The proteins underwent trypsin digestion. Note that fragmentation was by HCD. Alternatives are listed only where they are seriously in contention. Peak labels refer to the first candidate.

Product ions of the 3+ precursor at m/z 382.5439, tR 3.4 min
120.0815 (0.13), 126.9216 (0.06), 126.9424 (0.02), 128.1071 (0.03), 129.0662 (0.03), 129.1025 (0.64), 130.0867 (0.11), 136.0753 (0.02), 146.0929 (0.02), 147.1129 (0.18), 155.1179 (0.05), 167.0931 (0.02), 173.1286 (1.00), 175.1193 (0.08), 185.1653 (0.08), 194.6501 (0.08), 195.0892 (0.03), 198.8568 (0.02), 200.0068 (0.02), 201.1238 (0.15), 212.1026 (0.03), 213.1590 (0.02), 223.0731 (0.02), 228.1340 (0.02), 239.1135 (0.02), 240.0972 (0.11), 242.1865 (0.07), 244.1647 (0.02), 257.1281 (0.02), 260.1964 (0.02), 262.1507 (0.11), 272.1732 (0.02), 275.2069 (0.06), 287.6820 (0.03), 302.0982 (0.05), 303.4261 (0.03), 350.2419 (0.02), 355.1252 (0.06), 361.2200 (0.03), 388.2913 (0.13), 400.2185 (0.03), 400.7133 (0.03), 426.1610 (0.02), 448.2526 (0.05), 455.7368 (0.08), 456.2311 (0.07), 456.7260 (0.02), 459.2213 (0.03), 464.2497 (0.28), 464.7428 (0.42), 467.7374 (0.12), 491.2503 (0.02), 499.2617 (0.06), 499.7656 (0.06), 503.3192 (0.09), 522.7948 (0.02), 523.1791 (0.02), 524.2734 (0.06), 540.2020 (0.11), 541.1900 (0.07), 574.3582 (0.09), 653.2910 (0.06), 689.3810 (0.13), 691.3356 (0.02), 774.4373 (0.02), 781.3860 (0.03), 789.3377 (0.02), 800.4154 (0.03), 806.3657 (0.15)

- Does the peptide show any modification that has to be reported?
  None.

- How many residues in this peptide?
  Residues: 10.

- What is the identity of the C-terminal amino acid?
  The residue is lysine (K).

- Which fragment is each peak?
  [(147.1129, "y1 +K"), (275.2069, "y2 +K"), (388.2913, "y3 +L"), (194.6501, "y3++"), (503.3192, "y4 +D"), (574.3582, "y5 +A"), (287.6820, "y5++"), (689.3810, "y6 +D"), (522.7948, "y9++ +VQQ"), (201.1238, "b2 +TV"), (129.1025, "y1-H2O"), (130.0867, "y1-NH3"), (800.4154, "y7-NH3"), (400.2185, "y7-H2O++"), (400.7133, "y7-NH3++"), (464.2497, "y8-H2O++"), (464.7428, "y8-NH3++"), (491.2503, "b9-H2O++"), (173.1286, "a2"), (228.1340, "internal-VQ"), (242.1865, "internal-LK"), (302.0982, "internal-DAD")]

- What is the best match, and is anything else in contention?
  TVQQDADLKK
Reliability: secure

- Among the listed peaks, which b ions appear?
  b2.